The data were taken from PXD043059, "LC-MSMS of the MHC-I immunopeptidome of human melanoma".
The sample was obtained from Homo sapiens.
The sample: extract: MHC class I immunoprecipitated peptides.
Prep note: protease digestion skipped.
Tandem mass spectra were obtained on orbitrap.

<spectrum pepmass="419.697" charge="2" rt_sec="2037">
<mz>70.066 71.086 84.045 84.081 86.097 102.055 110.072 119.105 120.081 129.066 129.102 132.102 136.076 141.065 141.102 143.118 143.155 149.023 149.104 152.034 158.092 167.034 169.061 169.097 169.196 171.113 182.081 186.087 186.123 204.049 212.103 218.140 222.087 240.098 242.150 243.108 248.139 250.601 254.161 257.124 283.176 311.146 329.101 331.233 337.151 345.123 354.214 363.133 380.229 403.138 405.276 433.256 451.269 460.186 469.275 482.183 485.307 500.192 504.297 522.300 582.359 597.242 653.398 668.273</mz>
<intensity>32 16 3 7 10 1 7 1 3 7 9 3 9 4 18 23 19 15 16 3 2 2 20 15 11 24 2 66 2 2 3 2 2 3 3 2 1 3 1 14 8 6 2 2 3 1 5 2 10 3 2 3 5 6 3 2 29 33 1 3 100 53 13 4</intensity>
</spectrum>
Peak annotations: [(243.11, "y2"), (403.14, "y4"), (500.19, "y5"), (250.60, "y5^2"), (597.24, "y6"), (668.27, "y7"), (171.11, "b2"), (242.15, "b3"), (482.18, "y5-H2O"), (143.12, "a2"), (345.12, "int PGCS"), (70.07, "immonium P"), (110.07, "immonium H")]
Sequence: AVAPPGCSH
Estimated confidence: 99%
Mods: none; Theoretical neutral mass: 837.3803 Da; Matched intensity: 28%; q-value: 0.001; Protein match: Ubiquitin carboxyl-terminal hydrolase 22 (USP22, Q9UPT9); Position in protein: 17-25; Taxon: Homo sapiens; Measured neutral mass: 837.379 Da; Stretches of unproven order: A1-V2, G6-C7, S8-H9